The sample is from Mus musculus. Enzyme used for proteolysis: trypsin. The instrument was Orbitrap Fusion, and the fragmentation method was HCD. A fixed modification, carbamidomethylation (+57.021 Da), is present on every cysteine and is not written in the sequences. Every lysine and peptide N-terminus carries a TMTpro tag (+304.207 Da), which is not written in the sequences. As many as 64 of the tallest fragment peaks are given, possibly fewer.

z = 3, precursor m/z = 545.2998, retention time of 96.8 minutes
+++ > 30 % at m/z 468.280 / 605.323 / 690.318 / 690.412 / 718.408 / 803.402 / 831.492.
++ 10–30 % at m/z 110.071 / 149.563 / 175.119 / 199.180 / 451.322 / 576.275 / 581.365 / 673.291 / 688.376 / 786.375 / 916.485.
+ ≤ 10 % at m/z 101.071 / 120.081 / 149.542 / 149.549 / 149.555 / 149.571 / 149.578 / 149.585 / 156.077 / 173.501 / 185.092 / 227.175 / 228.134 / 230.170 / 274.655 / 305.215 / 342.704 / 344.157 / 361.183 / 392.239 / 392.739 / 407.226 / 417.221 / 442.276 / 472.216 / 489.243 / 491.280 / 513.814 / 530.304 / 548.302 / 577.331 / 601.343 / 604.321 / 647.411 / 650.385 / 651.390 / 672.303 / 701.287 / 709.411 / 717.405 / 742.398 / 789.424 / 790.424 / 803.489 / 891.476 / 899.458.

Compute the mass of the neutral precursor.
1632.878 Da = 3 × (m/z − 1.00728).

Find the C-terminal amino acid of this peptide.
It is arginine (R).

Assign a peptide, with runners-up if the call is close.
GEGGILINSQGER (very high)

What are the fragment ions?
101.071 (Q immonium) | 175.119 (y1) | 199.180 (internal-IL-CO) | 227.175 (internal-IL) | 228.134 (internal-IN) | 305.215 (whole tag) | 344.157 (y3-NH3) | 361.183 (y3) | 472.216 (y4-NH3) | 489.243 (y4) | 491.280 (b2) | 548.302 (b3) | 576.275 (y5) | 577.331 (a4) | 605.323 (b4) | 672.303 (y6-H2O) | 673.291 (y6-NH3) | 690.318 (y6) | 690.412 (a5) | 718.408 (b5) | 786.375 (y7-NH3) | 803.402 (y7) | 831.492 (b6) | 899.458 (y8-NH3) | 916.485 (y8)
Probable co-eluting peptide: YICTTSAIQNR, 3+, precursor 544.29. Ions: 417.221 (y3) | 530.304 (y4) | 581.365 (b2) | 601.343 (y5) | 688.376 (y6) | 789.424 (y7)